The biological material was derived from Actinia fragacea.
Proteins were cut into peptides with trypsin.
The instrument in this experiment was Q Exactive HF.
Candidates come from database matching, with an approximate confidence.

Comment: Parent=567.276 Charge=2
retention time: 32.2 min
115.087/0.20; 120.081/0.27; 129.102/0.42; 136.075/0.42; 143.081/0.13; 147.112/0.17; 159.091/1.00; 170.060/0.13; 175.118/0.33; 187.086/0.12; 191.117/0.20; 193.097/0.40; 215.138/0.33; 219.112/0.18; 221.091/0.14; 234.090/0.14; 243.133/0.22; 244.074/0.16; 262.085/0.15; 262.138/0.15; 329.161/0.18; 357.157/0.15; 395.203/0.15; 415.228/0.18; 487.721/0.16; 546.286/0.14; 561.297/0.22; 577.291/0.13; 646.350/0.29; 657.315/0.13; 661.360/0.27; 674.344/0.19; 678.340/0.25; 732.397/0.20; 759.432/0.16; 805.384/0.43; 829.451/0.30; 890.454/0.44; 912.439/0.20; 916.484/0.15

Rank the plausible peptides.
1. AAWMQNAVDK (prob. 0.99)

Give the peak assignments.
147.112 = y(1), 262.138 = y(2), 546.286 = y(5), 674.344 = y(6), 805.384 = y(7), 143.081 = b(2), 329.161 = b(3), 129.102 = y(1)-H2O, 657.315 = y(6)-NH3, 487.721 = y(8)-NH3^2, 115.087 = a(2), 159.091 = imm. W
Likely co-fragmented peptide: AFSPATINTGR/2 at m/z 567.80, with 175.118 = y(1), 219.112 = b(2), 661.360 = y(6), 732.397 = y(7), 829.451 = y(8), 916.484 = y(9)